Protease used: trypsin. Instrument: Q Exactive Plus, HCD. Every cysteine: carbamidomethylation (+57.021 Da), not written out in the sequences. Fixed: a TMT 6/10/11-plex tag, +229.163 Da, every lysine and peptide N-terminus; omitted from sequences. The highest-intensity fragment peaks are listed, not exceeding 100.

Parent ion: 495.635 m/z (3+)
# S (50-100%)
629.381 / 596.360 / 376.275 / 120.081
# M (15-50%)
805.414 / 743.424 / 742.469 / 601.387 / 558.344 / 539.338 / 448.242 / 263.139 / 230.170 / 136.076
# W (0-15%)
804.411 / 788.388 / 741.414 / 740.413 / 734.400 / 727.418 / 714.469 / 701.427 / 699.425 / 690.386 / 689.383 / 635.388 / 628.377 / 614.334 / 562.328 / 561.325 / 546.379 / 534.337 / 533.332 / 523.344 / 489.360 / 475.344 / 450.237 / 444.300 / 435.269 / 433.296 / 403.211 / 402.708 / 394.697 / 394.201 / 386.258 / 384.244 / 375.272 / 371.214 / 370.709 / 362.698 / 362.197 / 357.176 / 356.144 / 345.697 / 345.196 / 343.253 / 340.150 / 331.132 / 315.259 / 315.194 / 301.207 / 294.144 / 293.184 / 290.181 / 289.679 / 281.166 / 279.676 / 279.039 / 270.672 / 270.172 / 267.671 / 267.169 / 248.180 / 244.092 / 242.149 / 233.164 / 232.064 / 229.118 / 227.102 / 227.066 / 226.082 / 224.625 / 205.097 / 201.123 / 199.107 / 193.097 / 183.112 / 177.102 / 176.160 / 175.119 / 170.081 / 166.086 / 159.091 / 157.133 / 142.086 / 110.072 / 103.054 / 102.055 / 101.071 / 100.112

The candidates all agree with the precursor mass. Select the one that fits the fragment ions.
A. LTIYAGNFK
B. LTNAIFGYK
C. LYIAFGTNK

B fits best. Ion types: b and y; matched: 4 for A, 10 for B and 2 for C.

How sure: 99%
Peak labels: 629.38 -> b4 | 120.08 -> Imm-F | 596.36 -> y3 | 376.28 -> y1 | 558.34 -> b3 | 743.42 -> y4 | 539.34 -> y2 | 742.47 -> b5 | 136.08 -> Imm-Y | 230.17 -> whole tag | 601.39 -> a4 | 205.10 -> FG internal | 343.25 -> b1 | 177.10 -> FG-CO internal | 444.30 -> b2 | 714.47 -> a5 | 270.17 -> y2^2 | 315.26 -> a1